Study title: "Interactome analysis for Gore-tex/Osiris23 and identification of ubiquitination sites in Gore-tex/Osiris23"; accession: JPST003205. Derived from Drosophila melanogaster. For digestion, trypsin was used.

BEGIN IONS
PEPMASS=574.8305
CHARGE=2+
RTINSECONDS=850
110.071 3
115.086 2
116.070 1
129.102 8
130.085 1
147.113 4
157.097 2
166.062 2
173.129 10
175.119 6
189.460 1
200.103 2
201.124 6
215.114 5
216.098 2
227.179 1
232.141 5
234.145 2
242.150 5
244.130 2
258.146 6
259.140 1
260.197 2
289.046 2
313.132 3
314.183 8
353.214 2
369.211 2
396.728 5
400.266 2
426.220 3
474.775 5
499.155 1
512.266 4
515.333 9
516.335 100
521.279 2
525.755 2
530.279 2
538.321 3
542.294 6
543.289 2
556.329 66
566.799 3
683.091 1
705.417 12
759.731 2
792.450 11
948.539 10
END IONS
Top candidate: TVGVSPAHRPK
Chance of being right: 0.99
Formula: C50H85N17O14
Precursor mass error: +0.2 ppm
Bonds covered: 6 of 10
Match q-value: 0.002
Protein: Eukaryotic translation initiation factor 3 subunit F-1 (eIF3f1, Q9VN50)
Ion assignments:
705.417  y6
792.450  y7
948.539  y9
173.129  a2
129.102  y1-H2O
201.124  b2
258.146  b3
474.775  y9²⁺
396.728  y7²⁺
147.113  y1
110.071  imm. H
400.266  y3
353.214  y6²⁺
244.130  int. GVS
130.085  y1-NH3